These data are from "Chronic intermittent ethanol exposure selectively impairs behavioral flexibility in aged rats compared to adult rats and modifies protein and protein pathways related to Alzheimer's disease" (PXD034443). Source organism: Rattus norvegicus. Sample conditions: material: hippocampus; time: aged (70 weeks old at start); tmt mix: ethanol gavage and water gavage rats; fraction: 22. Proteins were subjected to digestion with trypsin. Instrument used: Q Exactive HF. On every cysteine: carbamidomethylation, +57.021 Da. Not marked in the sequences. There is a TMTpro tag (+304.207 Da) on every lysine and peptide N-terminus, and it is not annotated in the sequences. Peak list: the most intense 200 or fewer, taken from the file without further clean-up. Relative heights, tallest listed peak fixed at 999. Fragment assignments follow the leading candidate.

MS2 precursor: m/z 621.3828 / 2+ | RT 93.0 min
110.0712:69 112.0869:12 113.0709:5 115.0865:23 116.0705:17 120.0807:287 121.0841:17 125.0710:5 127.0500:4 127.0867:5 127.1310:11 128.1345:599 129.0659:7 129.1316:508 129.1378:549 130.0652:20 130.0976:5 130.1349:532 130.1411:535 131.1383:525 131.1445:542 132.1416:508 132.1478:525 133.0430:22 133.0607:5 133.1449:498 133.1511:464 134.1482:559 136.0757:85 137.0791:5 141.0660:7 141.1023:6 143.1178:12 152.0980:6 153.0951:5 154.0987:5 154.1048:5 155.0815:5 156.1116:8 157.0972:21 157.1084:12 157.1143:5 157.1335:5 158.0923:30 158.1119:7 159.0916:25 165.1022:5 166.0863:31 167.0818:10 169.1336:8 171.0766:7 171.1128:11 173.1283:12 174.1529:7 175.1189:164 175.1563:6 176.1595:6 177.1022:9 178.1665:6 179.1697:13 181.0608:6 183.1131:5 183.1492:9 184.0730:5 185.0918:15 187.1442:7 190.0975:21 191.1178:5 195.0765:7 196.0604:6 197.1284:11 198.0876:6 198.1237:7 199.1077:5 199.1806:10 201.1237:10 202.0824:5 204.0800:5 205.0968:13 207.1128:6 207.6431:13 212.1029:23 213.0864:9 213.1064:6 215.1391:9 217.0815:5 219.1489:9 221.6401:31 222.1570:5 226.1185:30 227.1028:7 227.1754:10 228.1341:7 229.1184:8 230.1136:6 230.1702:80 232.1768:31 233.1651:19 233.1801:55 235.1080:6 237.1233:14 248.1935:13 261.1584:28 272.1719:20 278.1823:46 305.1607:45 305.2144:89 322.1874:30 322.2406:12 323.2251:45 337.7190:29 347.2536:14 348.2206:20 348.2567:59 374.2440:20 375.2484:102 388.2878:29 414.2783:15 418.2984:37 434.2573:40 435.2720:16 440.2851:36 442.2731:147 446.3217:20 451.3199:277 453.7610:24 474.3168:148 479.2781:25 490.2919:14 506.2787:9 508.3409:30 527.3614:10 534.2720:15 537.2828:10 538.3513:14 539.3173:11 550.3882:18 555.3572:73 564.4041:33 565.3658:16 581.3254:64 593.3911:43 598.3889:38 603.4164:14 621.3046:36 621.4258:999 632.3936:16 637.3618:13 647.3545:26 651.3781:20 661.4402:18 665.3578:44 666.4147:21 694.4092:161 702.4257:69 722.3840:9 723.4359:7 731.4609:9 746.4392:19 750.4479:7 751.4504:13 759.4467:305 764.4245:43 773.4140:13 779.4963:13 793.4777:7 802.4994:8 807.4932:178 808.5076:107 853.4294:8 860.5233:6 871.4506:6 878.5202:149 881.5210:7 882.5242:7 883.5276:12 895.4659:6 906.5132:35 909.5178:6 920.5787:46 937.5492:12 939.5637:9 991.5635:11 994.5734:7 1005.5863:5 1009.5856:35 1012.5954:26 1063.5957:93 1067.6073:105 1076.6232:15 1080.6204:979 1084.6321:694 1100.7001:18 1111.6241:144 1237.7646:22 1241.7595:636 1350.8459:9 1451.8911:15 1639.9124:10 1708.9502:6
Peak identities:
y1+ +R	175.1189
y2+ +F	322.1874
y3+ +I	435.2720
y5+ +LL	661.4402
y6+ +F	808.5076
b1+ +E	434.2573
b2+ +F	581.3254
b3+ +L	694.4092
b4+ +L	807.4932
b5+ +I	920.5787
y1-H2O+	157.1084
y1-NH3+	158.0923
y2-NH3+	305.1607
a3+	666.4147
a4+	779.4963
precursor+	1241.7595
imm R-NH3	112.0869
imm F	120.0807
whole tag	305.2144
reporter ion	127.1310
reporter ion	128.1345
reporter ion	129.1316
reporter ion	129.1378
reporter ion	130.1349
reporter ion	130.1411
reporter ion	131.1383
reporter ion	131.1445
reporter ion	132.1416
reporter ion	132.1478
reporter ion	133.1449
reporter ion	133.1511
reporter ion	134.1482
imm F iso1	121.0841
Putative peptide: EFLLIFR (0.99)
Mods: only the fixed ones | Explained intensity: 55% | Source protein: EF-hand domain-containing protein D2 (Efhd2, Q4FZY0) | Organism: Rattus norvegicus | Neutral mass: 1240.751 Da | Stretches of unproven order: none